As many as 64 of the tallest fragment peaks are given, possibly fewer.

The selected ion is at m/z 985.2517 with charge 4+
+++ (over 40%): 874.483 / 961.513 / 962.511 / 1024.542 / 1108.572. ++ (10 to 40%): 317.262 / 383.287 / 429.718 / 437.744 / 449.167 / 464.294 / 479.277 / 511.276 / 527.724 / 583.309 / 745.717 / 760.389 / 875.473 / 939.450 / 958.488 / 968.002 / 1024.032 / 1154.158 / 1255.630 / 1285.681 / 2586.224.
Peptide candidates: {"KNHVYLVMGAIEKEGYTLYC[Carbamidomethyl]TVLFFSPQGQFLGK": "60%"}
Assigned peaks: 874.483 y8, 1024.542 b9-H2O, 1108.572 y10, 962.511 y9 13C, 961.513 y9, 1024.032 b18^2, 1255.630 y11, 479.277 b4, 958.488 b17-H2O^2, 437.744 y8^2, 760.389 y7-NH3, 464.294 y4

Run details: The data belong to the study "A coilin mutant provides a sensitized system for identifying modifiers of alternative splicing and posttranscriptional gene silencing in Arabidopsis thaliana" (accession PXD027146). The sample originates from Arabidopsis thaliana. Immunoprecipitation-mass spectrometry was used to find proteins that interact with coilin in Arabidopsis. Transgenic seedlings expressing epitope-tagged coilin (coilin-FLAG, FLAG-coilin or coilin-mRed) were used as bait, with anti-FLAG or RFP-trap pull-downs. Experimental condition: strain: Col-0; material: seedlings; time: 2 weeks old. Proteolytic enzyme: trypsin. Acquisition details: instrument Q Exactive, fragmentation HCD.